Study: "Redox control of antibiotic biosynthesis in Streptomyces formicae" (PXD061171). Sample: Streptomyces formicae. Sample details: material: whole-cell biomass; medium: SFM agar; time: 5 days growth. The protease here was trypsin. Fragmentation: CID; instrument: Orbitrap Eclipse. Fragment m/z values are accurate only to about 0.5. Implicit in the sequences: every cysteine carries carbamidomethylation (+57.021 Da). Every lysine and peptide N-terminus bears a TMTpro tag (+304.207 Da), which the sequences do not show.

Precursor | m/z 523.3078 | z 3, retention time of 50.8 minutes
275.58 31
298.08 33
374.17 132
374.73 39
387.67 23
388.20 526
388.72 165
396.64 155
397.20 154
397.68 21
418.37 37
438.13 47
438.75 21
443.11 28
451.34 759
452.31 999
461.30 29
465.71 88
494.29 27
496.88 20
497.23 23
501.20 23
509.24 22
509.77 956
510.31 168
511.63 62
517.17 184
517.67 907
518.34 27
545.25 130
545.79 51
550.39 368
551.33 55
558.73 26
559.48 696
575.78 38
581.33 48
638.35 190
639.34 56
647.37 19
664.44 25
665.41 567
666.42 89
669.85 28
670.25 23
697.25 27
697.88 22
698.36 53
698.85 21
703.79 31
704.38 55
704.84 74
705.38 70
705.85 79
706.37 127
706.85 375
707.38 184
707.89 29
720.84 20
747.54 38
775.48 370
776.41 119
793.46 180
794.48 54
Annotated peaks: {"451.34": "y1", "550.39": "y2", "665.41": "y3", "793.46": "y4", "397.20": "y4++", "465.71": "y5++", "494.29": "y6++", "575.78": "y7++", "418.37": "b1", "581.33": "b2", "638.35": "b3", "775.48": "b4", "388.20": "b4++", "452.31": "b5++", "509.77": "b6++", "559.48": "b7++", "517.67": "precursor-H2O+++", "551.33": "y2 iso1", "639.34": "b3 iso1", "666.42": "y3 iso1", "776.41": "b4 iso1", "794.48": "y4 iso1"}
What it could be:
- LYGHQDVK (confidence 99%)
Precursor mass error: +0.0 ppm
Matched intensity: 73%
Cleavages seen: 7 of 7
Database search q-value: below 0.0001
Protein match: Sulfurtransferase (KY5_3789c, A0A291QBE7)
Residues: 100-107
Organism: Streptomyces formicae
Observed mass: 1566.902 Da
Residues the ladder does not order: none